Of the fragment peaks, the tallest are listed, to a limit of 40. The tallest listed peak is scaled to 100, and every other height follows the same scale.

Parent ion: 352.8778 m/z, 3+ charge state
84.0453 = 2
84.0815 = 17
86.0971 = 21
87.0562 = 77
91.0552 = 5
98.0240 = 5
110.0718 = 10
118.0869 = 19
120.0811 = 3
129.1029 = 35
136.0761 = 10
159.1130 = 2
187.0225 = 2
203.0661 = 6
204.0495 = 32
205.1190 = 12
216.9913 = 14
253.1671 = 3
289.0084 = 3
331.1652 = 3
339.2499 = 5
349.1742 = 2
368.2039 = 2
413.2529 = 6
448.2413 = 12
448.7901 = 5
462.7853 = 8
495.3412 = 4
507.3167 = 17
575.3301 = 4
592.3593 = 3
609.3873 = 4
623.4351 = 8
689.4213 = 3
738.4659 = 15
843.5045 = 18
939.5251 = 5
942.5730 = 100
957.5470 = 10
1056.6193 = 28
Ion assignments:
118.0869  y1
205.1190  y2
448.2413  y4
689.4213  y6
942.5730  y8
368.2039  b3
609.3873  b5
939.5251  b8
462.7853  y8-H2O++
592.3593  b5-NH3
87.0562  a1
1056.6193  parent
203.0661  DS internal
495.3412  PRLK internal
623.4351  PRLKK internal
738.4659  PRLKKD internal
84.0815  imm(K-NH3)
86.0971  imm(L/I)
First choice: NPRLKKDSV, confident
Modified residues: none
Chemical formula: C45H81N15O14
Monoisotopic mass: 1055.6087 Da
Error: +2.7 ppm
Bond coverage: 5 of 8
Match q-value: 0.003
Observed mass: 1055.612 Da
Order taken from the database: P2-R3, L4-K5, K6-D7

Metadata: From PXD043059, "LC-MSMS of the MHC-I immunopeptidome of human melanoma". Organism: Homo sapiens. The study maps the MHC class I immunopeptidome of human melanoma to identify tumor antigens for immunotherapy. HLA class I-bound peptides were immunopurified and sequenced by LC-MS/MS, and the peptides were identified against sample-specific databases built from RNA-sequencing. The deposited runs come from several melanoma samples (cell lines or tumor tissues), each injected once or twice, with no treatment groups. Sample conditions: extract: MHC class I immunoprecipitated peptides. Protease: none. Source instrument: orbitrap.